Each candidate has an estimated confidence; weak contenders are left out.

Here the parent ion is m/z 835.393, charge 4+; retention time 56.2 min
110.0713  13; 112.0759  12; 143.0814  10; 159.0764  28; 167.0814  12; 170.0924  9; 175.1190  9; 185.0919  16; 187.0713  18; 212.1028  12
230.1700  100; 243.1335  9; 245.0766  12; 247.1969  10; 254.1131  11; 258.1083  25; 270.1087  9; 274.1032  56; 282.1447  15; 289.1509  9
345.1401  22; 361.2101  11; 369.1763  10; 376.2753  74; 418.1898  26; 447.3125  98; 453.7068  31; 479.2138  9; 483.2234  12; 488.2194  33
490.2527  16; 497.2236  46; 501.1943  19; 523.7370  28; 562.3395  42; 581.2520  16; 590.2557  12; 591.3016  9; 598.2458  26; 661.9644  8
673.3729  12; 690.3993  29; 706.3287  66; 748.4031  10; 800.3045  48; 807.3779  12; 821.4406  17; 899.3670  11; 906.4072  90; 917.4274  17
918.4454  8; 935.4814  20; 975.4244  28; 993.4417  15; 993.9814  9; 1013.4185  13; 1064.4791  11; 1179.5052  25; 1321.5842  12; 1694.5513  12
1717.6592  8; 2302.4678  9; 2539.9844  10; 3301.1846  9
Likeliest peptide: (+229.16)-METDEASADAAALPPSSNDSDVNMQDAK(+229.16)
Conf.: 0.99
Mods: a TMT 6/10/11-plex tag on the N-terminus and a TMT 6/10/11-plex tag on K28
Formula: C130[13C]8H222N34[15N]2O55S2
Monoisotopic mass: 3337.5332 Da
Share of listed intensity explained: 67%
Bonds covered: 16 of 27
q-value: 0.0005
Neutral mass: 3337.543 Da
Order not shown by the fragments: E5-A6, A12-L13, P14-V22
Explained peaks: 143.0814 internal AA; 159.0764 internal AS; 167.0814 internal PS-H2O; 185.0919 internal PS; 187.0713 internal AD; 230.1700 intact tag; 245.0766 internal DE; 258.1083 internal ADA; 274.1032 internal SAD; 282.1447 internal PPS; 345.1401 internal ASAD; 361.2101 b1; 369.1763 internal PPSS; 376.2753 y1; 447.3125 y2; 483.2234 internal PPSSN; 490.2527 b2; 501.1943 internal PSSND; 562.3395 y3; 591.3016 b3; 598.2458 internal PPSSND; 673.3729 y4-NH3; 690.3993 y4; 706.3287 b4; 821.4406 y5; 906.4072 b6; 917.4274 y15++; 935.4814 y6; 975.4244 b7-H2O; 993.4417 b7; 1064.4791 b8; 1179.5052 b9; 1321.5842 b11

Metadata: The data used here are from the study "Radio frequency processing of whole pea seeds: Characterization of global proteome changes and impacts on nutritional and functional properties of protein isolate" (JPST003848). The analysed material came from Lathyrus oleraceus subsp. oleraceus. Cleaved with trypsin. Which instrument and fragmentation? Q Exactive and HCD.